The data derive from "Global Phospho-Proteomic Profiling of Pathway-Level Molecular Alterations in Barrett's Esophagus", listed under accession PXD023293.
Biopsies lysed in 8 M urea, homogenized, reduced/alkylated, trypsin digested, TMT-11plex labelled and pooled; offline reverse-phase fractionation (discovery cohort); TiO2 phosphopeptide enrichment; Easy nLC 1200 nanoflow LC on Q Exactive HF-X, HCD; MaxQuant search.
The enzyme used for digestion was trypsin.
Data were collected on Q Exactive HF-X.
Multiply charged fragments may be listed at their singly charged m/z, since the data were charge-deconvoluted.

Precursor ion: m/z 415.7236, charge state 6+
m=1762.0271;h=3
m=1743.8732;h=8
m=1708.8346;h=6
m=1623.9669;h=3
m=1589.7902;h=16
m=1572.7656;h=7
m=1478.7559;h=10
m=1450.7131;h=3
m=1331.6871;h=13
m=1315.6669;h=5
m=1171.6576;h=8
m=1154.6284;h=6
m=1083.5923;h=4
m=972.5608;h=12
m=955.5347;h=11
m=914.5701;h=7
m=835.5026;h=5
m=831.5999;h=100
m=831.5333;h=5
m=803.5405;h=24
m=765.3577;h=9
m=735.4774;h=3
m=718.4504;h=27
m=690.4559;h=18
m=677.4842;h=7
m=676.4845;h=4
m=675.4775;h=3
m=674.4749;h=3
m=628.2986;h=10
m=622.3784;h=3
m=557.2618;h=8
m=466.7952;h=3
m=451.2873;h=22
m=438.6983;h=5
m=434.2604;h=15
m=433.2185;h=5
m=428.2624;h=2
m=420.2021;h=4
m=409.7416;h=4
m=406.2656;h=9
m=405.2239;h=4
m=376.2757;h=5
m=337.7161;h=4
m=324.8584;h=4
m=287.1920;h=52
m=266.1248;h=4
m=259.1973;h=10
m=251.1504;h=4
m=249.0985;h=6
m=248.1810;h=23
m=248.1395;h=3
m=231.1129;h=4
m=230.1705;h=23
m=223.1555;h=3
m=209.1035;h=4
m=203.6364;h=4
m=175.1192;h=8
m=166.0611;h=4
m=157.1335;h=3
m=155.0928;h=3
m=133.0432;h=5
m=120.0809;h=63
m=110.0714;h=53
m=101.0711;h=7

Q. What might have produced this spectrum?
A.
1) [+229.1629]-GFQALHQFC[+57.0215]AQHGRPPRPR (99%)

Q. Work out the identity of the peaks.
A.
101.07 imm Q
110.07 imm H
120.08 imm F
133.04 imm C(cam)
175.12 y1
223.16 int. LH-CO
230.17 intact tag
251.15 int. LH
259.20 a1
266.12 int. HQ
287.19 b1
324.86 y8+++
406.27 a2
409.74 y7-NH3++
434.26 b2
622.38 y5
835.50 y7
955.53 y8-NH3
972.56 y8
1083.59 y9-NH3
1154.63 y10-NH3
1171.66 y10
1331.69 y11
1478.76 y12
1589.79 y13-NH3
1743.87 y14

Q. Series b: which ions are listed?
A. b1 and b2.

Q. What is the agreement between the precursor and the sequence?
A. theoretical_mz=415.7235; error=+0.2 ppm.

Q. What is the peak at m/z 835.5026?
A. The ion observed at m/z 835.5026 is y7. It represents the last 7 residues (GRPPRPR), charge 1+.